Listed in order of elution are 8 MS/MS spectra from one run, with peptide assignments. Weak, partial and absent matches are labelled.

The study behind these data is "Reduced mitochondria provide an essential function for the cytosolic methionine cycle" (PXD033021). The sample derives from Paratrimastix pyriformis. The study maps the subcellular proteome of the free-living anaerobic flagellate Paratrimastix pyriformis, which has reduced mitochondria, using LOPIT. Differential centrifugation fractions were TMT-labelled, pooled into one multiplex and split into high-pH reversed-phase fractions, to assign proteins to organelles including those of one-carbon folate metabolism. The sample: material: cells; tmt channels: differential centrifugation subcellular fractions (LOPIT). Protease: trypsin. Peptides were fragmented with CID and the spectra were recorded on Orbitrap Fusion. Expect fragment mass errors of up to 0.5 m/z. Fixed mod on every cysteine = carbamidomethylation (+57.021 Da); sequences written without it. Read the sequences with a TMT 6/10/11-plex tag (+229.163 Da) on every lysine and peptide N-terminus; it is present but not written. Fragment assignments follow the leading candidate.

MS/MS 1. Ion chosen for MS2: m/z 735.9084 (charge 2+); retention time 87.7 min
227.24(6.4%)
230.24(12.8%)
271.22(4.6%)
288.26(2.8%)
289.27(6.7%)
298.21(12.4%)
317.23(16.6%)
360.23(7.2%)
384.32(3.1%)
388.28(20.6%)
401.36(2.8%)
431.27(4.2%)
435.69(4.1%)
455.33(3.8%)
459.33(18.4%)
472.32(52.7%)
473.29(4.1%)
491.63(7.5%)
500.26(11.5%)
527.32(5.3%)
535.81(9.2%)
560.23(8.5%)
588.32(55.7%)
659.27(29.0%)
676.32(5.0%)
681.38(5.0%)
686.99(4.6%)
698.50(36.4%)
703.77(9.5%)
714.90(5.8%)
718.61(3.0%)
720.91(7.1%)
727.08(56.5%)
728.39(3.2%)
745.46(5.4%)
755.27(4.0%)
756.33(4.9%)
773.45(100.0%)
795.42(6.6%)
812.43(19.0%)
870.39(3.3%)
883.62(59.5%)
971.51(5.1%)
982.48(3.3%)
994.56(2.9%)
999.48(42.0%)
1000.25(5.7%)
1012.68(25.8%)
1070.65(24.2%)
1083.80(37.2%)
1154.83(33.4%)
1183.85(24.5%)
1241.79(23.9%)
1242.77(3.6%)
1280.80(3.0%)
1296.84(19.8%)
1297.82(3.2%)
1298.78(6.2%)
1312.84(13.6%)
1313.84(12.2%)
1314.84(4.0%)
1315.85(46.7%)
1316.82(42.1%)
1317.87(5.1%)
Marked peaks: 271.22 y2-NH3 | 288.26 y2 | 289.27 a1 | 317.23 b1 | 360.23 a2 | 384.32 y3-NH3 | 388.28 b2 | 401.36 y3 | 431.27 a3 | 455.33 y4-NH3 | 459.33 b3 | 472.32 y4 | 473.29 y4 M+1 | 560.23 a4 | 588.32 b4 | 659.27 b5 | 681.38 y6-NH3 | 698.50 y6 | 727.08 precursor-H2O++ | 745.46 a6 | 756.33 b6-NH3 | 773.45 b6 | 795.42 y7-NH3 | 812.43 y7 | 870.39 b7 | 883.62 y8 | 971.51 a8 | 982.48 b8-NH3 | 994.56 y9-H2O | 999.48 b8 | 1012.68 y9 | 1070.65 b9 | 1083.80 y10 | 1154.83 y11 | 1183.85 b10 | 1296.84 b11 | 1297.82 b11 M+1
Proposed sequence: SAAEANPEALLR (high, 99%)
Elemental formula: C60[13C]4H108N17[15N]O21
Bonds covered: 11 of 11
Taxon: Paratrimastix pyriformis
Termini: one end was not made by the enzyme
Order not shown by the fragments: none

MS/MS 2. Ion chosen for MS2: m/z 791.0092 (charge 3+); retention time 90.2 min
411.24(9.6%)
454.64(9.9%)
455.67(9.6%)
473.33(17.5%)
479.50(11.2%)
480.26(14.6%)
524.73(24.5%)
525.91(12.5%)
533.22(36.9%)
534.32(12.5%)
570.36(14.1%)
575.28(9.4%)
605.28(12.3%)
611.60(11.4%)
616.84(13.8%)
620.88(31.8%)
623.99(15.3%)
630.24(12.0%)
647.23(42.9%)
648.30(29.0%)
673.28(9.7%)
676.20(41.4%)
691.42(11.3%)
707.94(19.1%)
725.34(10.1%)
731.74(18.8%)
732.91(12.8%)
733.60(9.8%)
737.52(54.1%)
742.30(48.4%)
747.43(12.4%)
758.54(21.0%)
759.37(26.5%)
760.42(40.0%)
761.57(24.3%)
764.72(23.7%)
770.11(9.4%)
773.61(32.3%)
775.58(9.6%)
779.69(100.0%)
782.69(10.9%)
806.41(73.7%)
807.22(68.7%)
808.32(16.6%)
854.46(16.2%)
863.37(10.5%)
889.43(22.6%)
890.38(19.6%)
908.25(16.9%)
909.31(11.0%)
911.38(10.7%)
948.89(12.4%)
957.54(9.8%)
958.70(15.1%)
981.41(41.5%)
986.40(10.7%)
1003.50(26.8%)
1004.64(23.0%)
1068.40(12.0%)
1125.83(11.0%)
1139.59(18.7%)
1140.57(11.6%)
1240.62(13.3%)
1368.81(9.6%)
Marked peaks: none made
Proposed sequence: none found

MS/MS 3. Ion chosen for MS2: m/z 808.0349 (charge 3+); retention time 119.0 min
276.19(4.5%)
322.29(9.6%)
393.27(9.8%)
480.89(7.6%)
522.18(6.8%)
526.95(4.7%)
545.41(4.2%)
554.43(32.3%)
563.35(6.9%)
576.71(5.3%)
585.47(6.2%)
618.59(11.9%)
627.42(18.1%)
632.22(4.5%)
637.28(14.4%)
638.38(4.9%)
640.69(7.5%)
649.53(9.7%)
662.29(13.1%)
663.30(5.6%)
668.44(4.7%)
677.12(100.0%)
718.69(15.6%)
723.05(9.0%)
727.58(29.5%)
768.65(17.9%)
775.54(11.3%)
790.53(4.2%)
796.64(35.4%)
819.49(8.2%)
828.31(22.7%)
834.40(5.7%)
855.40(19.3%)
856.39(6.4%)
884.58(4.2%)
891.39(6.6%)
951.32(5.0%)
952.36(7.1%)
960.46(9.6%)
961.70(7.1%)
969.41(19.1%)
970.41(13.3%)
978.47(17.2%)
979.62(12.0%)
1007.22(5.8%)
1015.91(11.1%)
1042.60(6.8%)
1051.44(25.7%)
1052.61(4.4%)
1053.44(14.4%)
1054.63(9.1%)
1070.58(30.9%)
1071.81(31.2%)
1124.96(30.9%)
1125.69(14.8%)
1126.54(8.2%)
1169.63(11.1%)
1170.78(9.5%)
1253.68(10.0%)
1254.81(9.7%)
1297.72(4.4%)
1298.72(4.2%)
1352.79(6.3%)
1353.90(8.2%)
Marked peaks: 322.29 y2 | 393.27 y3 | 522.18 y4 | 585.47 y10++ | 618.59 b10-H2O++ | 627.42 b10++ | 637.28 y5 | 638.38 y5 M+1 | 649.53 y11++ | 662.29 b4 | 663.30 b4 M+1 | 677.12 b11++ | 723.05 y12++ | 727.58 b12++ | 775.54 b13-H2O++ | 828.31 b14++ | 834.40 b6 | 855.40 y7 | 856.39 y7 M+1 | 884.58 b15-H2O++ | 891.39 b7 | 952.36 y8-NH3 | 960.46 b8-H2O | 969.41 y8 | 970.41 y8 M+1 | 978.47 b8 | 979.62 b8 M+1 | 1015.91 b17++ | 1051.44 b18++ | 1053.44 y9-NH3 | 1054.63 y9-NH3 M+1 | 1070.58 y9 | 1124.96 b19++ | 1125.69 b9 | 1126.54 b9 M+1 | 1169.63 y10 | 1170.78 y10 M+1 | 1253.68 b10 | 1254.81 b10 M+1 | 1297.72 y11 | 1298.72 y11 M+1 | 1352.79 b11
Proposed sequence: MATEN[Deamidated]GGSFQVTNSMDEAFR (fairly high, 90%)
Elemental formula: C98[13C]4H157N26[15N]O37S2
Bonds covered: 15 of 19
Taxon: Paratrimastix pyriformis
Order not shown by the fragments: M1-E4, N5-G6

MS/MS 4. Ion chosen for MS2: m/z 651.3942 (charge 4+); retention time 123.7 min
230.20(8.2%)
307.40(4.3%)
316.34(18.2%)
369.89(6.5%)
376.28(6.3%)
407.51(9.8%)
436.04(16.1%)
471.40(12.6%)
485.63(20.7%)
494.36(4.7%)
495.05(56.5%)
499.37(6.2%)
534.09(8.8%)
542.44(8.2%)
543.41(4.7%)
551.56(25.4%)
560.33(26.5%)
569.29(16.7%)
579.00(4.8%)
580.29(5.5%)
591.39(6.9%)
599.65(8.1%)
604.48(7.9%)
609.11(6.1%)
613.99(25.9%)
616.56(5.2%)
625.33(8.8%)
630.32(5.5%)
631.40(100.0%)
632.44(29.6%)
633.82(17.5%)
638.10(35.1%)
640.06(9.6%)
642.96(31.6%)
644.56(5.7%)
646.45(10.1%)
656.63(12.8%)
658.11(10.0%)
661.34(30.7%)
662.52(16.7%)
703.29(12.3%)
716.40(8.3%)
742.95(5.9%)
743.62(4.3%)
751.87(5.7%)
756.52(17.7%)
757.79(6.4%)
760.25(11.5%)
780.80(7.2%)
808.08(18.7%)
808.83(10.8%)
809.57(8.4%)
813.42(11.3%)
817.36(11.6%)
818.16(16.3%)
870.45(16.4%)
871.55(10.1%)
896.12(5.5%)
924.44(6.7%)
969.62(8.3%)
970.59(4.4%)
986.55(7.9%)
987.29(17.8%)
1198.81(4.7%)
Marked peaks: 316.34 y4++ | 376.28 y1 | 471.40 b3 | 485.63 b9++ | 495.05 y5++ | 534.09 b10-H2O++ or y3 | 542.44 b4 | 551.56 y6++ | 616.56 y13+++ | 625.33 b5-H2O | 631.40 y4 | 632.44 y4 M+1 | 646.45 y7++ | 656.63 b12++ | 703.29 y8++ | 756.52 b6 | 760.25 y9++ | 808.08 b14++ | 813.42 b7 | 817.36 y10++ | 870.45 b8 | 871.55 b8 M+1 | 969.62 b9 | 986.55 b15++ | 1198.81 b11
Proposed sequence: LGAATLGGVDNIW[Trp->Kynurenin]IKPGTK (fairly high, 90%)
Elemental formula: C110[13C]12H203N26[15N]3O32
Bonds covered: 13 of 18
Taxon: Paratrimastix pyriformis
Order not shown by the fragments: L1-A3, T5-L6, P16-T18

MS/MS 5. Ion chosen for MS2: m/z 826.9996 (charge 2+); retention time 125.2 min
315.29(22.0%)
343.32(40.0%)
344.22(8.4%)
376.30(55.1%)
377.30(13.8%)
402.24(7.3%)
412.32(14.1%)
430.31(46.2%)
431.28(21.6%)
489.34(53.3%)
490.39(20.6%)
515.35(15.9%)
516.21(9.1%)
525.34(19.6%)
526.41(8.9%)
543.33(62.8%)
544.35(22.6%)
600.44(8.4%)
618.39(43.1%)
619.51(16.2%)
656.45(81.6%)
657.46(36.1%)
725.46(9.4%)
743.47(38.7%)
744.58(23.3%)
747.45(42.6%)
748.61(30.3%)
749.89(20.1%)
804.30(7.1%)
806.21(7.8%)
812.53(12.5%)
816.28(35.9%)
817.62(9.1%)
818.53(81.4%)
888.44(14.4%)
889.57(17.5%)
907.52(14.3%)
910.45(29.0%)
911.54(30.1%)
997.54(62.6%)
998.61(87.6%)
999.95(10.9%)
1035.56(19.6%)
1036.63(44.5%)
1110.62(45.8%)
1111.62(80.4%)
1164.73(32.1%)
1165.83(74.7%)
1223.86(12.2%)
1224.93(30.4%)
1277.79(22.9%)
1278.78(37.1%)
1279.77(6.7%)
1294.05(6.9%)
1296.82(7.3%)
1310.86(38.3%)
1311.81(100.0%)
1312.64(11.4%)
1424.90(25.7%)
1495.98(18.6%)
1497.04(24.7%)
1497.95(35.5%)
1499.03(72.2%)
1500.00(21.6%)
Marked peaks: 315.29 a1 | 343.32 b1 | 376.30 y1 | 377.30 y1 M+1 | 402.24 a2 | 412.32 b2-H2O | 430.31 b2 | 489.34 y2 | 490.39 y2 M+1 | 515.35 a3 | 525.34 b3-H2O | 526.41 b3-H2O M+1 | 543.33 b3 | 544.35 b3 M+1 | 600.44 y3-H2O | 618.39 y3 | 619.51 y3 M+1 | 656.45 b4 | 657.46 b4 M+1 | 725.46 b5-H2O | 743.47 b5 | 744.58 b5 M+1 | 747.45 y4 | 910.45 y5 | 997.54 y6 | 1035.56 b7 | 1110.62 y7 | 1164.73 b8 | 1223.86 y8 | 1277.79 b9 | 1310.86 y9
Proposed sequence: ISILSYEQ[Deamidated]IK (high, 99%)
Elemental formula: C71[13C]8H131N13[15N]2O22
Bonds covered: 9 of 9
Order not shown by the fragments: none

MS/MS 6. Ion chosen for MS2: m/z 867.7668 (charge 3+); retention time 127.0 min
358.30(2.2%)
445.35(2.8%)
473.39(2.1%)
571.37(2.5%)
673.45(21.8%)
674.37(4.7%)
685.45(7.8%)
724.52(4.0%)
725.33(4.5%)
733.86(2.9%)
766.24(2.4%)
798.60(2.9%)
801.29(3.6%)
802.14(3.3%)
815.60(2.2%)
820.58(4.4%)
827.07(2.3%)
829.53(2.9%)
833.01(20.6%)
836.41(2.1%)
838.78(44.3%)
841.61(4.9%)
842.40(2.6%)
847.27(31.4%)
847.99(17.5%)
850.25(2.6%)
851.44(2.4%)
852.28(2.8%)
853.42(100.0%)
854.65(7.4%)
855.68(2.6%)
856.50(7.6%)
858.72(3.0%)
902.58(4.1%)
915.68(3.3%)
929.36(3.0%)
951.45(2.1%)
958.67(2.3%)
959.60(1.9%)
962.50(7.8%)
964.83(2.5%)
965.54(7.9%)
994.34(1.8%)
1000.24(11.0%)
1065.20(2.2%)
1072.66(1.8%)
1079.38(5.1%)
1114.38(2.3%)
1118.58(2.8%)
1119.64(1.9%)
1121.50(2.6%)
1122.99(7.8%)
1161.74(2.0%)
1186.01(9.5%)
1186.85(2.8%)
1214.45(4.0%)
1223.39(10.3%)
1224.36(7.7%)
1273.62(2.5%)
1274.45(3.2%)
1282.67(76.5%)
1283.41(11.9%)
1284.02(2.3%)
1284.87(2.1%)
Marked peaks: 673.45 y12++ | 801.29 y15++ | 833.01 b5 | 838.78 b13++ | 1000.24 b6 | 1186.01 b19++
Proposed sequence: QSPQYEVVGFTATQIPNIEGR + a calcium ion in place of two protons (+37.947 Da) (site open) (low, 40%)

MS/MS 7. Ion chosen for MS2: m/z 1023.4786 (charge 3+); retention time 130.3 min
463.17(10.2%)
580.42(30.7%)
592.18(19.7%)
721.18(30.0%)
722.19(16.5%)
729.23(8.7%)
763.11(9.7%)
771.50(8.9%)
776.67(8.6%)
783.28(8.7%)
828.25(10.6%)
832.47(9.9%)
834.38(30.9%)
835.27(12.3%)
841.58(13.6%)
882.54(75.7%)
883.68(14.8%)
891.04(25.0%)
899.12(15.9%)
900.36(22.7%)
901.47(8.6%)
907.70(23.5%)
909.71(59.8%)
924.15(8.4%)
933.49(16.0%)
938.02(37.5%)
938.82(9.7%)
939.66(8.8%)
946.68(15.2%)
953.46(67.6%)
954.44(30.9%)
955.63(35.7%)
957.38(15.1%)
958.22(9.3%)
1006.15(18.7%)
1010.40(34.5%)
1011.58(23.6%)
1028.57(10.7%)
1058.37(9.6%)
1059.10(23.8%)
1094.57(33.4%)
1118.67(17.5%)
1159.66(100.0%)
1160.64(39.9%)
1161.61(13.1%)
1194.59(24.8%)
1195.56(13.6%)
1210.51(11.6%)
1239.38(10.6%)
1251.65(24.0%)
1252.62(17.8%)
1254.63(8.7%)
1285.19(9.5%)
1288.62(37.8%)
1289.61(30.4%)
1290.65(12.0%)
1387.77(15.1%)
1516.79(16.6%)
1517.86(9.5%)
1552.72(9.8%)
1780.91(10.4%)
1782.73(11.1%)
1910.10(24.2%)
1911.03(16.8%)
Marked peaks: 463.17 y3 | 580.42 y9++ | 592.18 y4 | 721.18 y5 | 722.19 y5 M+1 | 783.28 b5 | 832.47 y13++ or b15-H2O++ | 834.38 y6 | 835.27 y6 M+1 | 841.58 b15++ | 882.54 b6 | 883.68 b6 M+1 | 891.04 b16++ | 909.71 y15++ | 933.49 y7 | 938.02 y16++ | 946.68 b17-H2O++ | 953.46 b7 | 954.44 b7 M+1 | 955.63 b17++ | 1010.40 b8 | 1011.58 b8 M+1 | 1058.37 y19++ | 1159.66 y9 | 1160.64 y9 M+1 | 1194.59 b10 | 1195.56 b10 M+1 | 1239.38 b22++ | 1251.65 b11 | 1252.62 b11 M+1 | 1288.62 y10 | 1289.61 y10 M+1 | 1387.77 y11 | 1516.79 y12 | 1517.86 y12 M+1 | 1552.72 b14 | 1780.91 b16 | 1910.10 b17 | 1911.03 b17 M+1
Proposed sequence: GFDM[Oxidation]SVAGPSGPGFEVEPEVLEECQR (high, 99%)
Elemental formula: C129[13C]4H203N32[15N]O46S2
Bonds covered: 15 of 25
Taxon: Paratrimastix pyriformis
Termini: one end was not made by the enzyme
Order not shown by the fragments: G1-S5, P9-S10, P12-F14, P18-E19, C24-R26

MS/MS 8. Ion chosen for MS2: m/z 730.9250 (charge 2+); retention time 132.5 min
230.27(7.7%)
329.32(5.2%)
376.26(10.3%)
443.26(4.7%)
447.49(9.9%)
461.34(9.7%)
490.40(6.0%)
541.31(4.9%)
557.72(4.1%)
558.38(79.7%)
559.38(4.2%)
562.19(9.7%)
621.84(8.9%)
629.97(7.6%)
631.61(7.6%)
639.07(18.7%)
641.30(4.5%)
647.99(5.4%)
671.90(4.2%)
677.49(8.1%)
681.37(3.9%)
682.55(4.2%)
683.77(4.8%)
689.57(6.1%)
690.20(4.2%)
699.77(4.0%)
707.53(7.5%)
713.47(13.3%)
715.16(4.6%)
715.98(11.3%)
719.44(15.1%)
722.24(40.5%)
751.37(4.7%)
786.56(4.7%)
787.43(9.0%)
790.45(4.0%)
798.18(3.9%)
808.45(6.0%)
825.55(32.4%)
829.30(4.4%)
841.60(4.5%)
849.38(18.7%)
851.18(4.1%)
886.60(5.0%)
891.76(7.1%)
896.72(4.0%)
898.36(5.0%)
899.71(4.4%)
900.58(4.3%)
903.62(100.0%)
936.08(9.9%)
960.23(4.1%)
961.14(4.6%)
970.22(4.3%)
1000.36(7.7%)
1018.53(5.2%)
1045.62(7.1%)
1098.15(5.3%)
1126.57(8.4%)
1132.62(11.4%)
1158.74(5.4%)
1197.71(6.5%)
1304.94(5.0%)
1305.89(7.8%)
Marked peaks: 329.32 b1 | 443.26 b2 | 541.31 b3-NH3 | 558.38 b3 | 559.38 b3 M+1 | 677.49 y6 | 722.24 precursor-H2O++ | 790.45 y7 | 841.60 b6 | 886.60 y8-NH3 | 903.62 y8 | 1018.53 y9 | 1045.62 b8 | 1132.62 y10 | 1158.74 b9
Proposed sequence: VNN[Deamidated]LLGGFIQR (high, 99%)
Elemental formula: C63[13C]4H110N17[15N]O18
Bonds covered: 8 of 10
Taxon: Paratrimastix pyriformis
Order not shown by the fragments: G7-F8, Q10-R11